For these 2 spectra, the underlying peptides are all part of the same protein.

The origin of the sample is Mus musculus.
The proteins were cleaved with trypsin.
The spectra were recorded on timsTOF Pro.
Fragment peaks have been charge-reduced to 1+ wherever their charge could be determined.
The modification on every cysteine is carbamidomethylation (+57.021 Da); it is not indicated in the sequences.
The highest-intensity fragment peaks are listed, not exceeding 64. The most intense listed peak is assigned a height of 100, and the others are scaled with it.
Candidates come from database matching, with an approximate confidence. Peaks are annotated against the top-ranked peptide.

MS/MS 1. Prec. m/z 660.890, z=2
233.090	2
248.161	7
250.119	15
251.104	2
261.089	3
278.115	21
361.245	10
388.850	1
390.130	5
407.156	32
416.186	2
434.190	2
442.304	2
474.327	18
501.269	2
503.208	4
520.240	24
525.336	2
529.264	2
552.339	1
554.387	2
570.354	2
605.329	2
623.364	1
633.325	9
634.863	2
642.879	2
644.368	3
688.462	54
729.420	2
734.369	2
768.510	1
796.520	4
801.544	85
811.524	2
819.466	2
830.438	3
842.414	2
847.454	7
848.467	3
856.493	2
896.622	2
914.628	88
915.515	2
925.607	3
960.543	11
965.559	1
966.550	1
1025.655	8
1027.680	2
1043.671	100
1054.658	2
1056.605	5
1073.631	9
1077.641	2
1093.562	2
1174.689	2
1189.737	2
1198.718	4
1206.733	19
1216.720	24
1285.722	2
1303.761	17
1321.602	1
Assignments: y2 248.161, y3 361.245, y4 474.327, y5 688.462, y6 801.544, y7 914.628, y8 1043.671, y9 1206.733, b2 278.115, b3 407.156, b4 520.240, b5 633.325, b6 847.454, b7 960.543, b8 1073.631, y7-H2O 896.622, y8-H2O 1025.655, b2-NH3 261.089, b3-NH3 390.130, b4-NH3 503.208, b6-NH3 830.438, b8-NH3 1056.605, a2 250.119, a5 605.329, a6 819.466, internal ELLK(+86.04) 570.354
Candidate peptides: {"NYELLK(+86.04)ILTK": 0.90}

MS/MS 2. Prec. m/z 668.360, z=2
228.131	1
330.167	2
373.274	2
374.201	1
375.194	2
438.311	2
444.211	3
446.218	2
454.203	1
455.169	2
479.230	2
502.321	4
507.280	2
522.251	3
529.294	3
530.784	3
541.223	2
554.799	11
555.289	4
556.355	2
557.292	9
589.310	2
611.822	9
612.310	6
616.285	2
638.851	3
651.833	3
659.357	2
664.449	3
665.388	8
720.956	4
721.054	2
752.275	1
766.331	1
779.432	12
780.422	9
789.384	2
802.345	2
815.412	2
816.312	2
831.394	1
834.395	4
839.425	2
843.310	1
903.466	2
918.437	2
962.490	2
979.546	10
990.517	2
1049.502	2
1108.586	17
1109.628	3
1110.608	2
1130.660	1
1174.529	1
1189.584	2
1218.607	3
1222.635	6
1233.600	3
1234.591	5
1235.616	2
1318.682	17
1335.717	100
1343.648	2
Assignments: y3 373.274, y4 502.321, y5 665.388, y6 779.432, y7 979.546, y8 1108.586, y8++ 554.799, y9 1222.635, y9++ 611.822, b2 228.131, b4 557.292, b6 834.395, a4 529.294, parent-H2O++ 659.357, parent 1335.717, internal NEK(+72.02) 444.211
Candidate peptides: {"LNEK(+72.02)NYELLK": 0.90}

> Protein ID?
V-type proton ATPase subunit H (Atp6v1h, Q8BVE3).

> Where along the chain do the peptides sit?
LNEKNYELLK (383-392), NYELLKILTK (387-396).

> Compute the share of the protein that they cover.
14 of 483 residues (3%).